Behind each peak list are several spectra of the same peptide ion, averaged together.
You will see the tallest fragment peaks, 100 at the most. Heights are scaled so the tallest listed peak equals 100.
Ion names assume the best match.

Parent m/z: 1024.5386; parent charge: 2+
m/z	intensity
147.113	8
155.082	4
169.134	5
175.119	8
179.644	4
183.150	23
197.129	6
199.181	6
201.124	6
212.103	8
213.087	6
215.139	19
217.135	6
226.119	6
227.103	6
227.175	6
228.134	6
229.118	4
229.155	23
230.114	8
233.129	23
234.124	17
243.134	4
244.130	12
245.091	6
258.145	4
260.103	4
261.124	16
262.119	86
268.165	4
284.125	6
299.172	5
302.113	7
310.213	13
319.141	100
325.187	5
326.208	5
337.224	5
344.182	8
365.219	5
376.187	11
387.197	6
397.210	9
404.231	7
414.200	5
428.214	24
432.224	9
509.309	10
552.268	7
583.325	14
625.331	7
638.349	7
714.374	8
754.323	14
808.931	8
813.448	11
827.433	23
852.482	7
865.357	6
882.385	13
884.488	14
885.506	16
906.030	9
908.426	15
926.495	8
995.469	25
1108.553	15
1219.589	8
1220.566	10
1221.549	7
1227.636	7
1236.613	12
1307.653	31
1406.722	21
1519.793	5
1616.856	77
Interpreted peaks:
147.113 → y1
199.181 → int. IL-CO
227.175 → int. IL
234.124 → a2
245.091 → b2-NH3
258.145 → y2-H2O
262.119 → b2
268.165 → int. GLP
299.172 → int. VAQ
302.113 → b3-NH3
310.213 → int. PIV
319.141 → b3
404.231 → a4
432.224 → b4
509.309 → int. PIVAQ
552.268 → y4
625.331 → b6-NH3
754.323 → y6
808.931 → y14 2+
865.357 → y7-NH3
882.385 → y7
995.469 → y8
1108.553 → y9
1219.589 → y10-NH3
1236.613 → y10
1307.653 → y11
1406.722 → y12
1519.793 → y13
1616.856 → y14
Peptide matches: {"NFGLPIVAQILQSDFEEK": "99%"}
Modifications: none | Molecular formula: C94H146N22O29 | Residues whose order the peaks leave open: N1-F2, S13-D14, F15-E17

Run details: Organism of origin: Escherichia coli. Fragmentation = HCD.